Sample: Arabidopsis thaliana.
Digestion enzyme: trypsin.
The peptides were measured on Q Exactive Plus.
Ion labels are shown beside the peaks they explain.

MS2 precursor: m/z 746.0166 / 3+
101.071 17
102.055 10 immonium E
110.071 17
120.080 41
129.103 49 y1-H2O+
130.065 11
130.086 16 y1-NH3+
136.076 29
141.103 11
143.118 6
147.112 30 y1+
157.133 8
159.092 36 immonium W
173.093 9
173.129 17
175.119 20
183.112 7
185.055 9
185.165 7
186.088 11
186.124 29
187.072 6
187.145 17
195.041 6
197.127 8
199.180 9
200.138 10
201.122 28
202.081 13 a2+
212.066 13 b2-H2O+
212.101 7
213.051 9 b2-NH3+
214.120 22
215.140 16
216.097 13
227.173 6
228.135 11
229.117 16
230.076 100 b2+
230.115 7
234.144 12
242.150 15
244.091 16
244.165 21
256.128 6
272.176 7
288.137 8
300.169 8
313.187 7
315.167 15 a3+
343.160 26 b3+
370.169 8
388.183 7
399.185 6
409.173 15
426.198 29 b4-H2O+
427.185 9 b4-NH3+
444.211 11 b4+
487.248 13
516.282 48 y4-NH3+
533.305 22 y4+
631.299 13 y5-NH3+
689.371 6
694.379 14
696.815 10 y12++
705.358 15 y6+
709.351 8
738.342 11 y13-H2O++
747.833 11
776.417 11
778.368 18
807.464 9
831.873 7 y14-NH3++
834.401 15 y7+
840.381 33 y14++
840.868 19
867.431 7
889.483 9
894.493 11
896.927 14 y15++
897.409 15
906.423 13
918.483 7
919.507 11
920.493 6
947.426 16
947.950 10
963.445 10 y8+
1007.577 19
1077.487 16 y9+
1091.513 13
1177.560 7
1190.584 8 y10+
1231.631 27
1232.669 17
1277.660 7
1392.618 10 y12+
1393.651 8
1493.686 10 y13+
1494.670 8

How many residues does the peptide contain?
The peptide is 19 residues long.

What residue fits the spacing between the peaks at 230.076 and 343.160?
A residue mass of 113.084, that of leucine or isoleucine (L/I), matches the observed gap of 113.084.

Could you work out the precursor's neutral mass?
The value is 2235.028 Da, the product of (m/z − 1.00728) and 3.

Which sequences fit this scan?
DNLTLWTSDLNEEGDERTK (99%)